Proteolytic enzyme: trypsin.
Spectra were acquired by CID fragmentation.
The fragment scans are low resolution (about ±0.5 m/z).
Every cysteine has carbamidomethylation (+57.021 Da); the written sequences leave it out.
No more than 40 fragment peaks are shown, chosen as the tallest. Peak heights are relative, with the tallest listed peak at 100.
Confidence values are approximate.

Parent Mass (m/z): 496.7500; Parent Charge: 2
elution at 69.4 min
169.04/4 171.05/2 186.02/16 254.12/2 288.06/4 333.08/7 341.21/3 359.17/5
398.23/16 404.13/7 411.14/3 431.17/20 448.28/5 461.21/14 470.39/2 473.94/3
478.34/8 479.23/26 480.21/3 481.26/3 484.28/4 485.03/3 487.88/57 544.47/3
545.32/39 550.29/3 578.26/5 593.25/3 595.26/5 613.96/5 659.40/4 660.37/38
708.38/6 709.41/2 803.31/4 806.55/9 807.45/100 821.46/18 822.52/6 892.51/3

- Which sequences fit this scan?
  ANFDFGSVK(+8) [secure, 99%]

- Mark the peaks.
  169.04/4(b2-NH3) 171.05/2(n/a) 186.02/16(b2) 254.12/2(y2) 288.06/4(n/a) 333.08/7(b3) 341.21/3(y3) 359.17/5(n/a)
398.23/16(y4) 404.13/7(n/a) 411.14/3(n/a) 431.17/20(b4-NH3) 448.28/5(b4) 461.21/14(y8++) 470.39/2(n/a) 473.94/3(n/a)
478.34/8(n/a) 479.23/26(n/a) 480.21/3(n/a) 481.26/3(n/a) 484.28/4(n/a) 485.03/3(n/a) 487.88/57(precursor-H2O++) 544.47/3(n/a)
545.32/39(y5) 550.29/3(n/a) 578.26/5(b5-NH3) 593.25/3(n/a) 595.26/5(b5) 613.96/5(n/a) 659.40/4(n/a) 660.37/38(y6)
708.38/6(n/a) 709.41/2(n/a) 803.31/4(n/a) 806.55/9(n/a) 807.45/100(y7) 821.46/18(b8-NH3) 822.52/6(b8-NH3 iso1) 892.51/3(n/a)

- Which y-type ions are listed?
  y2, y3, y4, y5, y6, y7 and y8.

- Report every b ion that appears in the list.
  b2, b3, b4 and b5.

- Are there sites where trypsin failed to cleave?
  None present.